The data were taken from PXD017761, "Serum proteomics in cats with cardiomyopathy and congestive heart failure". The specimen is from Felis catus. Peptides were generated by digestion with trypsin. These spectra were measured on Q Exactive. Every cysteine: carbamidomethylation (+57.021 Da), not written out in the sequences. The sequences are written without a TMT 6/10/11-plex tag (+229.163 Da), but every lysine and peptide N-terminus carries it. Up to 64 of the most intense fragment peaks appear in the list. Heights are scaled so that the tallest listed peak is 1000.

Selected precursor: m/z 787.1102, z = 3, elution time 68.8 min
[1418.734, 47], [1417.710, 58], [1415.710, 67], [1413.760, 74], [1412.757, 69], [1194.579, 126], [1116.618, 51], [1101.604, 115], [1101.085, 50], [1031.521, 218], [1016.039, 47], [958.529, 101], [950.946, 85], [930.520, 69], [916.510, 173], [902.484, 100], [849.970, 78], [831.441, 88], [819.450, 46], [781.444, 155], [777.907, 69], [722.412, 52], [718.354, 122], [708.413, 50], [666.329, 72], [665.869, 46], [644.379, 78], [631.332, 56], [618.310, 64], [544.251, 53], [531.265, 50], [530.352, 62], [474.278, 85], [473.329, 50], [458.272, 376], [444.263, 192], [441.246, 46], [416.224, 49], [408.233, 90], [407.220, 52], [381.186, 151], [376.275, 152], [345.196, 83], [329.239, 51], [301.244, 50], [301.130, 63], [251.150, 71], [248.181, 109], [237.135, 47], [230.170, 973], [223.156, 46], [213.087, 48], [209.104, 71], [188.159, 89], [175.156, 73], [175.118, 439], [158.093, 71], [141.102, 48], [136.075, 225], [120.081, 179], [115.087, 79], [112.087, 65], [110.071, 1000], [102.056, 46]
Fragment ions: y1 = 175.118; y7 = 819.450; y8 = 916.510; y10 = 1116.618; y13 = 1412.757; y17^2 = 958.529; y18^2 = 1016.039; b1 = 329.239; b2 = 444.263; b4 = 644.379; b6^2 = 474.278; b10^2 = 665.869; b11^2 = 722.412; b14^2 = 849.970; y1-NH3 = 158.093; y3-NH3 = 408.233; b6-NH3 = 930.520; a1 = 301.244; prec-NH3^3 = 781.444; internal HL-CO = 223.156; internal HV = 237.135; internal HL = 251.150; immonium H = 110.071; immonium R-NH3 = 112.087; immonium F = 120.081; cleaved tag = 230.170; y13 iso1 = 1413.760
Candidate: VDLSFRPAQSLPASHVHLR
Certainty: very strong
Chemical formula: C103[13C]4H172N31[15N]O28
Calculated mass: 2358.3123 Da
Error: -1.5 ppm
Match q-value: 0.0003
Species: Felis catus
Observed mass: 2358.309 Da
Stretches of unproven order: L3-S4, F5-R6, P7-Q9, A13-S14, H15-L18